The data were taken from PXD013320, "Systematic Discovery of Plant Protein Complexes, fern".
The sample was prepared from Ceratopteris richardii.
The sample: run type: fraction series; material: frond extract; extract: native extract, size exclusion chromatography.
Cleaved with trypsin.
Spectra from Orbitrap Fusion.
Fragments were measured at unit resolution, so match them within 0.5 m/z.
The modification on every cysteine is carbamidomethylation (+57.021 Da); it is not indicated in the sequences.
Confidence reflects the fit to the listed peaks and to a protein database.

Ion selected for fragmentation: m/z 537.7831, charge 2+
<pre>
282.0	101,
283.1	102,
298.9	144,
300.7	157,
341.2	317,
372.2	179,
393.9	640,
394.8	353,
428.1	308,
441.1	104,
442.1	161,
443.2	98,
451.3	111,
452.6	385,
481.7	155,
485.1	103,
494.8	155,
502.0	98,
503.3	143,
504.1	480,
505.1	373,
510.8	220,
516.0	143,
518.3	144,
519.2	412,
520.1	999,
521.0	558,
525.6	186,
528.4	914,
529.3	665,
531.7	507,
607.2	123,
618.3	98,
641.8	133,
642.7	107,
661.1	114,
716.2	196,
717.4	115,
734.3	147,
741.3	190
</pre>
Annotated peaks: precursor-H2O^2+ 528.4; y9^2+ 452.6; y3 341.2; y4 428.1; b8-H2O 716.2; y8 741.3; b8 734.3; b8-H2O iso1 717.4; y5 485.1
What it could be: {"LGYGAQGSPPK": "almost certain"}
Calculated monoisotopic mass: 1073.5506 Da; Protein match: peptidylprolyl isomerase (KP509_35G067700, A0A8T2QGH6); Residues: 114-124; Organism: Ceratopteris richardii; Observed mass: 1073.552 Da; Order taken from the database: L1-G2, G4-Q6, P9-K11